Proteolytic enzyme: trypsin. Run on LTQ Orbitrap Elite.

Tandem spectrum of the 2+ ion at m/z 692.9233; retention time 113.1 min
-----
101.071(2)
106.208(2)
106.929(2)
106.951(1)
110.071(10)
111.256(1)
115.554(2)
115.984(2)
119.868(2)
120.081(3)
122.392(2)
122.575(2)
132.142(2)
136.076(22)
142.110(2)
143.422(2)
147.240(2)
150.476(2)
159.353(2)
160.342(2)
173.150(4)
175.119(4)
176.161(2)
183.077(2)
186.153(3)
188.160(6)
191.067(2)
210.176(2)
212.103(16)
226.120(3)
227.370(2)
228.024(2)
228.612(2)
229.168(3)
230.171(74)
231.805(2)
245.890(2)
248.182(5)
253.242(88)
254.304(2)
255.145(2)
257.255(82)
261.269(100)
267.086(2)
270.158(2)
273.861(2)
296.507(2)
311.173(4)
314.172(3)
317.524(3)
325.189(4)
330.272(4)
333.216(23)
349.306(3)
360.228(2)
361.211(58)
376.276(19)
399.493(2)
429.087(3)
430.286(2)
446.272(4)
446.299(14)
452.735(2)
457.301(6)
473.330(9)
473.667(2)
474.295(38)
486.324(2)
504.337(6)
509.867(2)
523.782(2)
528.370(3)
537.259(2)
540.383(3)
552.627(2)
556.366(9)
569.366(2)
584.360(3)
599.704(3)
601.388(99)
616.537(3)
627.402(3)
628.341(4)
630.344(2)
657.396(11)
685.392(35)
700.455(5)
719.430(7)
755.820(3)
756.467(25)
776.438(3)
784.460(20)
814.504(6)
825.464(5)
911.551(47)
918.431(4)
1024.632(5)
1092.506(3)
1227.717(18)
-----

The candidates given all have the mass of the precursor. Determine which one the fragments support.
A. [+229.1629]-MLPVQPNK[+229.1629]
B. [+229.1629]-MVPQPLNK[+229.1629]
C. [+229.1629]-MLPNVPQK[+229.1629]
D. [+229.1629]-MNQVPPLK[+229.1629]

C. b and y ions that find a matching peak: 6 for A, 5 for B, 11 for C and 3 for D.

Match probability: 99%
Annotation:
101.071	imm(Q)
230.171	intact tag
311.173	int(PNV)
325.189	int(LPN)
333.216	a(1)
361.211	b(1)
376.276	y(1)
446.299	a(2)
474.295	b(2)
486.324	y(2)-H2O
504.337	y(2)
584.360	y(3)-NH3
601.388	y(3)
657.396	a(4)
685.392	b(4)
700.455	y(4)
756.467	a(5)
784.460	b(5)
814.504	y(5)
911.551	y(6)
1024.632	y(7)